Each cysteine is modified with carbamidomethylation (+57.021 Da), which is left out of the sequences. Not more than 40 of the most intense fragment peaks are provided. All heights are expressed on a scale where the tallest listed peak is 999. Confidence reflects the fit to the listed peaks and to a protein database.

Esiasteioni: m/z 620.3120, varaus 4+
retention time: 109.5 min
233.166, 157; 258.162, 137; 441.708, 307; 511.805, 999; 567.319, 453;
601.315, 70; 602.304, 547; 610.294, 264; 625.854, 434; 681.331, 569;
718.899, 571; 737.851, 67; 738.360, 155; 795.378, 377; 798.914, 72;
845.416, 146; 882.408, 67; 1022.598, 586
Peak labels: y9++ at 511.805; y9+ at 1022.598; y12++ at 718.899; b8+ at 681.331; y10-H2O++ at 567.319; y11++ at 625.854; b9+ at 795.378; b10++ at 441.708; b7+ at 610.294; y13++ at 798.914; b10+ at 882.408
Suggested sequence: SGSHLGAANSCWVEPDKHTLALK [strong, 90%]
Molecular formula: C107H168N32O34S
Mass error: +2.7 ppm
Bonds covered: 7 of 22
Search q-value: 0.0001
Organism: Pseudomonas putida

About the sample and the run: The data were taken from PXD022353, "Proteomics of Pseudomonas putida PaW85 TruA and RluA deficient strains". The analysed material came from Pseudomonas putida KT2440. Experimental condition: strain: PaW85 (KT2440 isogenic); material: whole cells; genotype: wild type; medium: M9 glucose + casamino acids; time: mid-log phase. The protease used was trypsin. Run on LTQ Orbitrap XL.